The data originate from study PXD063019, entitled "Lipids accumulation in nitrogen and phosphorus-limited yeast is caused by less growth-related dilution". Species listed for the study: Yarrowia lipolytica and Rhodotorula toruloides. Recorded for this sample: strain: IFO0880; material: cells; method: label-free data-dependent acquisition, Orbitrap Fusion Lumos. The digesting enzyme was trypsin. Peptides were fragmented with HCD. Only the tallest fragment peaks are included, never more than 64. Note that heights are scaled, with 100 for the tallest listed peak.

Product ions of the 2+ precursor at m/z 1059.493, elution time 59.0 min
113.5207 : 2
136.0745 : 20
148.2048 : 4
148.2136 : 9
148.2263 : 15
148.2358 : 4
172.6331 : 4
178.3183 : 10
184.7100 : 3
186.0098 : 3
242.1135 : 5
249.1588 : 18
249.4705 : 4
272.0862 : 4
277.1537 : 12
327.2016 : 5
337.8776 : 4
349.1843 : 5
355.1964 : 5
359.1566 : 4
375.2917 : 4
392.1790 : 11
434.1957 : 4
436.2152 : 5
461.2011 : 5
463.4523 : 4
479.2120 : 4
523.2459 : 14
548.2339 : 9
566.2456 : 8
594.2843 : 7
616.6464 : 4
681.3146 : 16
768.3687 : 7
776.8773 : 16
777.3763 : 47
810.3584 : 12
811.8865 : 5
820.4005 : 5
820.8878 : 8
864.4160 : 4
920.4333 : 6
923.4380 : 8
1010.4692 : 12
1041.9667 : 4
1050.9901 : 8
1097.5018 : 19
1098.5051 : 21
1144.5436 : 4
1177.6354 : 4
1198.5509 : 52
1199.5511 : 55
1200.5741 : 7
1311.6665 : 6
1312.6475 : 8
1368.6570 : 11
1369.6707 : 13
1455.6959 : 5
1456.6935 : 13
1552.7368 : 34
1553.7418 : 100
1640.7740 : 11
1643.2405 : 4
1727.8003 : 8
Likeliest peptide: YLDSSPSGITSSLESASSSSR [high, 99%]
Modified residues: none
Formula: C86H140N24O38
Share of listed intensity explained: 58%
Backbone bonds with an ion: 16 of 20
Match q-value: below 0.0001
Measured neutral mass: 2116.971 Da
Termini: one end was not made by the enzyme
Order not shown by the fragments: Y1-L2, G8-I9, S19-R21
Peak annotations:
113.5207 : 2 <?>
136.0745 : 20 <imm(Y)>
148.2048 : 4 <?>
148.2136 : 9 <?>
148.2263 : 15 <?>
148.2358 : 4 <?>
172.6331 : 4 <?>
178.3183 : 10 <?>
184.7100 : 3 <?>
186.0098 : 3 <?>
242.1135 : 5 <internal PSG>
249.1588 : 18 <a2>
249.4705 : 4 <?>
272.0862 : 4 <?>
277.1537 : 12 <b2>
327.2016 : 5 <?>
337.8776 : 4 <?>
349.1843 : 5 <y3>
355.1964 : 5 <internal PSGI>
359.1566 : 4 <internal SSPS>
375.2917 : 4 <?>
392.1790 : 11 <b3>
434.1957 : 4 <?>
436.2152 : 5 <y4>
461.2011 : 5 <b4-H2O>
463.4523 : 4 <?>
479.2120 : 4 <b4>
523.2459 : 14 <y5>
548.2339 : 9 <b5-H2O>
566.2456 : 8 <b5>
594.2843 : 7 <y6>
616.6464 : 4 <?>
681.3146 : 16 <y7>
768.3687 : 7 <y16-NH3^2>
776.8773 : 16 <y16^2>
777.3763 : 47 <?>
810.3584 : 12 <y8>
811.8865 : 5 <y17-NH3^2>
820.4005 : 5 <y17^2>
820.8878 : 8 <?>
864.4160 : 4 <?>
920.4333 : 6 <b9>
923.4380 : 8 <y9>
1010.4692 : 12 <y10>
1041.9667 : 4 <?>
1050.9901 : 8 <parent-NH3^2>
1097.5018 : 19 <y11>
1098.5051 : 21 <y11 iso1>
1144.5436 : 4 <?>
1177.6354 : 4 <?>
1198.5509 : 52 <y12>
1199.5511 : 55 <y12 iso1>
1200.5741 : 7 <?>
1311.6665 : 6 <?>
1312.6475 : 8 <?>
1368.6570 : 11 <y14>
1369.6707 : 13 <y14 iso1>
1455.6959 : 5 <y15>
1456.6935 : 13 <?>
1552.7368 : 34 <y16>
1553.7418 : 100 <?>
1640.7740 : 11 <?>
1643.2405 : 4 <?>
1727.8003 : 8 <?>